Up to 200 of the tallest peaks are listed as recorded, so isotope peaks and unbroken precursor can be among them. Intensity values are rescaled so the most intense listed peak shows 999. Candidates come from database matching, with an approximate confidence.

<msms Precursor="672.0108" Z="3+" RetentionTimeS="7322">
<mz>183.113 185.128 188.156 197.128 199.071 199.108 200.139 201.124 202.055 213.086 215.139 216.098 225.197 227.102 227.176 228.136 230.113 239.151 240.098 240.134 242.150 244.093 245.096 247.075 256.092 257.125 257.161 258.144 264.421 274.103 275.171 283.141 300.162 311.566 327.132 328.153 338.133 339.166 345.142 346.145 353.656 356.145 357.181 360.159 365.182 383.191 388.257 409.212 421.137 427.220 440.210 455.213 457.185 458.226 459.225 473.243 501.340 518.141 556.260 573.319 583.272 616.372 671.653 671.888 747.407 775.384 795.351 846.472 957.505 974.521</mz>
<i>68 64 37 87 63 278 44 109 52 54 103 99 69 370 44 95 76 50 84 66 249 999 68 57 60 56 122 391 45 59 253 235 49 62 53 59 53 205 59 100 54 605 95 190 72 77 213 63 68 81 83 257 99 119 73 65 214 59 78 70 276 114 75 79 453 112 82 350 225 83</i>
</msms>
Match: DGALTPEEVQQVMDLLQK
Reliability: secure, 99%
Mods: none
Precursor mass error: +0.9 ppm
Bond coverage: 10 of 17
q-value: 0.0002
Precursor neutral mass: 2013.011 Da
Residues whose order the peaks leave open: D1-A3, P6-Q10, Q17-K18
Assigned peaks:
185.128	internal-AL
197.128	internal-LT-H2O
199.108	internal-TP
200.139	internal-VQ-CO
215.139	internal-LT
216.098	a3
227.102	internal-PE
227.176	internal-LL
228.136	internal-VQ
242.150	internal-LQ
244.093	b3
245.096	b3 13C
247.075	internal-MD
257.125	internal-QQ
257.161	y2-H2O
258.144	y2-NH3
275.171	y2
328.153	internal-TPE
338.133	internal-PEE-H2O
339.166	b4-H2O
346.145	internal-VMD
356.145	internal-PEE
357.181	b4
360.159	internal-MDL
388.257	y3
440.210	b5-H2O
455.213	internal-PEEV
458.226	b5
459.225	internal-VMDL
473.243	internal-MDLL
501.340	y4
583.272	internal-PEEVQ
616.372	y5
747.407	y6
795.351	b8-H2O
846.472	y7
957.505	y8-NH3
974.521	y8

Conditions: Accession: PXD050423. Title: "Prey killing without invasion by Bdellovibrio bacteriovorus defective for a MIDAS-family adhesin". Sample conditions: organism: Escherichia coli prey with Bdellovibrio bacteriovorus predator; strain: B. bacteriovorus HD100 Δbd0875 on E. coli S17-1; material: empty bdelloplasts enriched by Percoll gradient; genotype: predator deletion of bd0875 (MIDAS adhesin). Cleaved with trypsin. How were the spectra acquired? On Q Exactive, using HCD.